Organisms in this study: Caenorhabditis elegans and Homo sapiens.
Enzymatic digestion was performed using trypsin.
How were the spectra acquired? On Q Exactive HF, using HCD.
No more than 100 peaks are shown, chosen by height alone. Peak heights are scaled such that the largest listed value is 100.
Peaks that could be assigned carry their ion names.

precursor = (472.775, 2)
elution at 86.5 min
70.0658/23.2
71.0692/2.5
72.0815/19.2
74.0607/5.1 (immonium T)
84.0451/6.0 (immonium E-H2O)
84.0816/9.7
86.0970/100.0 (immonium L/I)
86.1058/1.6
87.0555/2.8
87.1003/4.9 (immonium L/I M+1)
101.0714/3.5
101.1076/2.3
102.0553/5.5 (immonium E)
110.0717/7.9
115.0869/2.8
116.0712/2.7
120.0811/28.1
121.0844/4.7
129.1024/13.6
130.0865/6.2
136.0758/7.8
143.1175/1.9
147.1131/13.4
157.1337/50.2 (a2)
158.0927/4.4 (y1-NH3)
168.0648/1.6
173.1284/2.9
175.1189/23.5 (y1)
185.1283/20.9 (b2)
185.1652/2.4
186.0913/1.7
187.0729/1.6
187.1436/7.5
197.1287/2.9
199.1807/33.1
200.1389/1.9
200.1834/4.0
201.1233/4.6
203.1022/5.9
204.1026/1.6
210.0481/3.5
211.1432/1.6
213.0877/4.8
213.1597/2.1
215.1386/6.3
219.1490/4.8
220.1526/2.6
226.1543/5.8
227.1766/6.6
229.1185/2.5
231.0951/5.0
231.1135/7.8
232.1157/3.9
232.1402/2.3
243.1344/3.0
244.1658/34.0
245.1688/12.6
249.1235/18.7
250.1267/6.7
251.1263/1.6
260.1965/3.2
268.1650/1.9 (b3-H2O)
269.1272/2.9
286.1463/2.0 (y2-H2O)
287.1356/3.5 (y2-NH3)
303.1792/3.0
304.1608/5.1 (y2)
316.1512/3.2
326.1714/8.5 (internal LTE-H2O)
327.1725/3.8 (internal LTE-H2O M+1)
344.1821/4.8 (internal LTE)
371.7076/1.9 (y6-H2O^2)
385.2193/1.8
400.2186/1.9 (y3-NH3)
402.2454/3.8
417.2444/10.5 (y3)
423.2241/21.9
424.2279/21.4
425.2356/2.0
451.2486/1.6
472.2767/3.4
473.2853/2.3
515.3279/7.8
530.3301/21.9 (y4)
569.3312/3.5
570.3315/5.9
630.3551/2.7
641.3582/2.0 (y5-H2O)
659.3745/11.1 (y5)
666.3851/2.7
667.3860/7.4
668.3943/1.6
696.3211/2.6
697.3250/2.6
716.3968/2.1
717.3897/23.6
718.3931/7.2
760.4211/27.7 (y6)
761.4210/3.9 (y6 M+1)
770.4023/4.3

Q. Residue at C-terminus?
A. R = arginine.

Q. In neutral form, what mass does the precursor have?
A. Using (m/z − 1.00728) × 2, the mass is 943.535 Da.

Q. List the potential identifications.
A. {"ALTELIER": 0.99}